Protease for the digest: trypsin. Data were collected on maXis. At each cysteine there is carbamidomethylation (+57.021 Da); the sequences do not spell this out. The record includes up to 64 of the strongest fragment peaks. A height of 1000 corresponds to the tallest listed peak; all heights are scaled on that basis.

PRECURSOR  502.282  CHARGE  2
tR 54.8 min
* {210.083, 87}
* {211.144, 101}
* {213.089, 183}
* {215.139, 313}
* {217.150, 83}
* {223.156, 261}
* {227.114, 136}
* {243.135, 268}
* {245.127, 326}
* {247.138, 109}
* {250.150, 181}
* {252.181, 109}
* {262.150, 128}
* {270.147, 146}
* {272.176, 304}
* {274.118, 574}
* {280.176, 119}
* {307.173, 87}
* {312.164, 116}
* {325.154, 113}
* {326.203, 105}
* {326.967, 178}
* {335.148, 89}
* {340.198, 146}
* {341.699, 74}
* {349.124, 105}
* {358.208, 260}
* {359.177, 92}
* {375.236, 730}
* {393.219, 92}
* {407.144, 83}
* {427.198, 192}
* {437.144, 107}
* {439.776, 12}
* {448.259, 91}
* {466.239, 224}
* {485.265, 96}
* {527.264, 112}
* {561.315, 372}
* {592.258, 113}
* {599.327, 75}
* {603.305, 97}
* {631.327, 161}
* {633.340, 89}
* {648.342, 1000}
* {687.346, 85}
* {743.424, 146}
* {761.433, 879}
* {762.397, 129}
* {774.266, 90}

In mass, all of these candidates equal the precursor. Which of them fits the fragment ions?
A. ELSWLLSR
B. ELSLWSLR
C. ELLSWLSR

The peptide is ELLSWLSR (C). Ion types: b and y; matched: 4 for A, 4 for B and 6 for C.

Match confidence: 99%
Peak annotations:
m/z 215.14: a2
m/z 243.14: b2
m/z 245.13: y2-17
m/z 262.15: y2
m/z 274.12: int. SW
m/z 358.21: y3-17
m/z 375.24: y3
m/z 561.32: y4
m/z 631.33: y5-17
m/z 648.34: y5
m/z 743.42: y6-18
m/z 761.43: y6